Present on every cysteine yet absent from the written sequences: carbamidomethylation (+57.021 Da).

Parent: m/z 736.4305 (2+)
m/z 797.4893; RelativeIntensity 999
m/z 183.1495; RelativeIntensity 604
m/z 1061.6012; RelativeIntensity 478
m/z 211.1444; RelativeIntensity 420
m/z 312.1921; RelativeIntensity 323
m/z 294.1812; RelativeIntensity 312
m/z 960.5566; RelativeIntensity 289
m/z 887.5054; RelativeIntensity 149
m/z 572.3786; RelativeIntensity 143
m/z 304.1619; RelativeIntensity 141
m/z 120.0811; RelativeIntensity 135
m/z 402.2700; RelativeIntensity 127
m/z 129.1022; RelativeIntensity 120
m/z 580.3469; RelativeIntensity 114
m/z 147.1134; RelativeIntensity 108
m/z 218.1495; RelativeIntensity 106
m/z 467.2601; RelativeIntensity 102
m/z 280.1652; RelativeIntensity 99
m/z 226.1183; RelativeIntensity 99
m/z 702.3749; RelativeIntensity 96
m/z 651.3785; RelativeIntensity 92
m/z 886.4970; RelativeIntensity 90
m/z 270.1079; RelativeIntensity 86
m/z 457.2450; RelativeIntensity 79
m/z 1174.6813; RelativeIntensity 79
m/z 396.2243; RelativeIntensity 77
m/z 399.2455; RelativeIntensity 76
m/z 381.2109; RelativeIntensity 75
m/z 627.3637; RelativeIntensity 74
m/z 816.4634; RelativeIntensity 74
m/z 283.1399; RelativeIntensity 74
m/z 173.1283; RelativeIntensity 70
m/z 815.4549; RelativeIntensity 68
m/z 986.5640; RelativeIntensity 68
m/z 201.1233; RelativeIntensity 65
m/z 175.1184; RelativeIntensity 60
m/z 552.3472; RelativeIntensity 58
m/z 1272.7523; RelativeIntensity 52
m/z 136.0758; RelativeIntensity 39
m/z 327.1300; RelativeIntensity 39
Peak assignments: 147.1134: y1, 218.1495: y2, 402.2700: y4, 572.3786: y6, 797.4893: y8, 399.2455: y8^2+, 960.5566: y9, 1061.6012: y10, 1174.6813: y11, 201.1233: b2, 129.1022: y1-H2O, 627.3637: y12-H2O^2+, 280.1652: b3-H2O, 173.1283: a2, 183.1495: PL-CO internal, 211.1444: PL internal, 226.1183: PQ internal, 283.1399: PQG internal, 294.1812: PLT-H2O internal, 312.1921: PLT internal, 396.2243: PQGL internal, 467.2601: PQGLA internal, 580.3469: PQGLAL internal, 136.0758: Y immonium
Putative IDs: {"LSPLTYPQGLALAK": "confident, 99%"}
Calculated monoisotopic mass: 1470.8446 Da; Mass error: +1.2 ppm; Bonds covered: 9 of 13; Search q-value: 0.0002; From protein: Uncharacterized protein (DPMN_034736, A0A9D4M814); Protein positions: 134-147; Precursor neutral mass: 1470.846 Da

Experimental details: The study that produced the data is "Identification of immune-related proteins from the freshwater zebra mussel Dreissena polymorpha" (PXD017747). Sample: Dreissena polymorpha. Digestion: trypsin. For these measurements the instrument was Q Exactive HF.